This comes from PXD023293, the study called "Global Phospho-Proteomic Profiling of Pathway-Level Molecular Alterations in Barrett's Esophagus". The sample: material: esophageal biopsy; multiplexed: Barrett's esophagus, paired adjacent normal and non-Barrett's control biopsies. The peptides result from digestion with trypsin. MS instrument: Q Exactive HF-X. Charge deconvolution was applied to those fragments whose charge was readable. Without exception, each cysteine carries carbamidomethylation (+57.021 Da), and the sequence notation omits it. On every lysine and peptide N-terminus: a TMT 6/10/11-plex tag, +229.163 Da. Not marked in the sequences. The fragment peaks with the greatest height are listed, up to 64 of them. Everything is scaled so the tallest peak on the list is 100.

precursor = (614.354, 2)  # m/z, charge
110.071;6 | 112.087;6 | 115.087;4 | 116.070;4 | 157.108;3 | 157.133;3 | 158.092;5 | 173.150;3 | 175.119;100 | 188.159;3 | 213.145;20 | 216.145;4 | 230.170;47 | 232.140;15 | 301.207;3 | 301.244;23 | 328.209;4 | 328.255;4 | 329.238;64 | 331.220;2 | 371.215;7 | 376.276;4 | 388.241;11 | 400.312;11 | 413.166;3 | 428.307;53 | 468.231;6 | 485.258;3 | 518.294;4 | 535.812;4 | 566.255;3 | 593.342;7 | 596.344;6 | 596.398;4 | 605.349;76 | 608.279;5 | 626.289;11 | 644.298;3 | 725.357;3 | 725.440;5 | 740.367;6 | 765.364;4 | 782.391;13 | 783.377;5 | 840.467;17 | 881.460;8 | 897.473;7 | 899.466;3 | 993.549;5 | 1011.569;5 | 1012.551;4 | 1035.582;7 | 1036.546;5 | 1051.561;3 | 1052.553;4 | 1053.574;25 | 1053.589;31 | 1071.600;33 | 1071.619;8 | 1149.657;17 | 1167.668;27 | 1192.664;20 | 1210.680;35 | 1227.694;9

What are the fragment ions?
175.119  y1
331.220  y2
388.241  y3
899.466  y8
329.238  b1
428.307  b2
596.398  b4
725.440  b5
840.467  b6
1053.589  b8
157.108  y1-H2O
158.092  y1-NH3
371.215  y3-NH3
485.258  y4-H2O
782.391  y7-H2O
783.377  y7-NH3
881.460  y8-H2O
1035.582  b8-H2O
518.294  b8-H2O++
301.244  a1
400.312  a2
605.349  parent-H2O++
1227.694  parent
413.166  int. PAED
626.289  int. PAEDGR
112.087  imm. R-NH3
230.170  tag ion

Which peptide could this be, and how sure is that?
VVPAEDGRR
Estimated confidence: confident, 99%

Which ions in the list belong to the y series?
y1, y2, y3 and y8.

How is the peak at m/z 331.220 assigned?
The ion y2 gives the peak at m/z 331.220; it corresponds to the last 2 residues (RR), charge 1+.

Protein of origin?
Ras-related protein Rab-3D (RAB3D, O95716), residues 144 to 152.